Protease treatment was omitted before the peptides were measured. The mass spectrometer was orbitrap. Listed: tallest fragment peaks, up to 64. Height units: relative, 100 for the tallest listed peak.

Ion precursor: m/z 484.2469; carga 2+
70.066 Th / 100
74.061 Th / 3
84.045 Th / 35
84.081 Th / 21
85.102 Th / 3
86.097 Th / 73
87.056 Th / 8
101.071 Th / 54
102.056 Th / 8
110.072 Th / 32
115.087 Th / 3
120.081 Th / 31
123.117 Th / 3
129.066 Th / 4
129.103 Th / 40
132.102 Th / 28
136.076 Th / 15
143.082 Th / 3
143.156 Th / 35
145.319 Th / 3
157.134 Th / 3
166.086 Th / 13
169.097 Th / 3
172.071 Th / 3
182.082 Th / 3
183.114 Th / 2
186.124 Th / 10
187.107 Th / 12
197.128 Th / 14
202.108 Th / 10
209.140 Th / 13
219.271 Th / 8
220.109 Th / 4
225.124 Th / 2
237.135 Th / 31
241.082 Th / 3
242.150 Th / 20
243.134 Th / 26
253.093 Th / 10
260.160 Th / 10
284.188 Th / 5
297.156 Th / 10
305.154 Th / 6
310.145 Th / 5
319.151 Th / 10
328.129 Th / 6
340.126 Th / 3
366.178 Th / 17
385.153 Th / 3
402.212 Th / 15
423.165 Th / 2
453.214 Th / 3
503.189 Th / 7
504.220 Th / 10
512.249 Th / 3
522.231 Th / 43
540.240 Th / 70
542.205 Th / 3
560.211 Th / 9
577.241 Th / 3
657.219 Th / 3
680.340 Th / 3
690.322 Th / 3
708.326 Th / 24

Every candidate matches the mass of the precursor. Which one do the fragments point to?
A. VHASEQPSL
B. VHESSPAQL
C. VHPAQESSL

Candidate B, VHESSPAQL. Series b and y, matched ions: 2 for A, 8 for B and 2 for C.

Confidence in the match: 0.99
Fragment annotation: 70.07 = immonium P; 84.05 = immonium E-H2O; 86.10 = immonium L/I; 101.07 = immonium Q; 102.06 = immonium E; 110.07 = immonium H; 132.10 = y1; 169.10 = internal PA; 209.14 = a2; 237.14 = b2; 242.15 = y2-H2O; 243.13 = y2-NH3; 260.16 = y2; 297.16 = internal PAQ; 310.15 = b6-H2O²⁺; 319.15 = b6²⁺; 366.18 = b3; 453.21 = b4; 512.25 = a5; 522.23 = b5-H2O; 540.24 = b5; 680.34 = a7; 690.32 = b7-H2O; 708.33 = b7